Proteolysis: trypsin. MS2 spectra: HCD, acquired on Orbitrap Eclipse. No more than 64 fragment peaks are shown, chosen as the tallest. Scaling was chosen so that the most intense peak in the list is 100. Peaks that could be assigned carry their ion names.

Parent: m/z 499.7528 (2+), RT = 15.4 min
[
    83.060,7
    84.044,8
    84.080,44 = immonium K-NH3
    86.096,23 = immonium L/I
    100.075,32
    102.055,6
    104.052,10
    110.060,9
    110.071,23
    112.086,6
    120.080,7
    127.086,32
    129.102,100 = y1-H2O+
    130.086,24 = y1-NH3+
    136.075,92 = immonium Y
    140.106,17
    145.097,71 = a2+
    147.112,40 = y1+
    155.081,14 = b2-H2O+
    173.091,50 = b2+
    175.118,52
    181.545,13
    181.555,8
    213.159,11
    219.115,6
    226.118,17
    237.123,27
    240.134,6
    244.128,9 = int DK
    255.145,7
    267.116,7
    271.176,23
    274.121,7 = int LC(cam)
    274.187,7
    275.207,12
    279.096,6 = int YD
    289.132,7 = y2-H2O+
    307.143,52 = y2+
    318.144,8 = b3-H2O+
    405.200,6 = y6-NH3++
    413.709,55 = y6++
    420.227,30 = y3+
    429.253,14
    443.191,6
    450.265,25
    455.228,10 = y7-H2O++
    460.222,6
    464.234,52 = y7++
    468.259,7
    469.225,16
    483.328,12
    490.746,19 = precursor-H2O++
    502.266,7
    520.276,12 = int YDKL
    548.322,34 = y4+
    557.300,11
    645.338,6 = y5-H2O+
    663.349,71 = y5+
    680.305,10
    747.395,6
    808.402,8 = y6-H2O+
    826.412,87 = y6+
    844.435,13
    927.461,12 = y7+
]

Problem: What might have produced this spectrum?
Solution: ATYDKLC(cam)K
Confidence in the match: 99%
Competing matches: none